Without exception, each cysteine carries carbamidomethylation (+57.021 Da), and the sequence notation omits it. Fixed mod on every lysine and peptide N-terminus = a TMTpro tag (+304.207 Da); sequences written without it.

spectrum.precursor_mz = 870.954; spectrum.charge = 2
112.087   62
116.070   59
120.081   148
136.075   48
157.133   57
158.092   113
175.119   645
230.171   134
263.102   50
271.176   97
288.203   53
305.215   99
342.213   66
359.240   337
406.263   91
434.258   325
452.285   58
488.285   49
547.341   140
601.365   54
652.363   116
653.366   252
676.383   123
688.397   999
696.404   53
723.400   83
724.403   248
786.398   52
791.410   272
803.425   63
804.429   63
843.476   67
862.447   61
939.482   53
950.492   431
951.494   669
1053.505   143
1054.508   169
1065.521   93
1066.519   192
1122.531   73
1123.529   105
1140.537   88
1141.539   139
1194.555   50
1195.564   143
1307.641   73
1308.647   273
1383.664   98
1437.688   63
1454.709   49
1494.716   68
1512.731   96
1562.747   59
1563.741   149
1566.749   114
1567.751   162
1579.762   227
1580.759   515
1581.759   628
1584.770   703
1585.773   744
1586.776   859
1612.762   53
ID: EIEDFDSLEALR
Assignment confidence: 0.99
Formula: C70[13C]7H122N16[15N]2O27
Matched intensity: 40%
Bonds covered: 11 of 11
Protein: Ran GTPase-activating protein 1 (RANGAP1, P46060)
Species: Homo sapiens
Stretches of unproven order: none
Peak annotations: 112.087 -> immonium R-NH3; 120.081 -> immonium F; 158.092 -> y1-NH3; 175.119 -> y1; 271.176 -> y2-NH3; 288.203 -> y2; 305.215 -> tag ion; 342.213 -> y3-NH3; 359.240 -> y3; 406.263 -> a1; 434.258 -> b1; 488.285 -> y4; 547.341 -> b2; 601.365 -> y5; 676.383 -> b3; 688.397 -> y6; 786.398 -> y7-NH3; 791.410 -> b4; 803.425 -> y7; 804.429 -> y7 isotope; 950.492 -> y8; 1053.505 -> b6; 1054.508 -> b6 isotope; 1065.521 -> y9; 1122.531 -> b7-H2O; 1140.537 -> b7; 1194.555 -> y10; 1307.641 -> y11

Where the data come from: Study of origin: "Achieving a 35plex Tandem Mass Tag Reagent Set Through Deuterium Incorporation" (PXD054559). The specimen is from Homo sapiens. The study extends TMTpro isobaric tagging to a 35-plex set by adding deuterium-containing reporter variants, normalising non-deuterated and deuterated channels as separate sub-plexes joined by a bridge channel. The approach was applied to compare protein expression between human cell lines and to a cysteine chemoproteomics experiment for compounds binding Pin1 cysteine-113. Experimental condition: material: cells. Protein digestion was performed with trypsin. Fragmentation by HCD.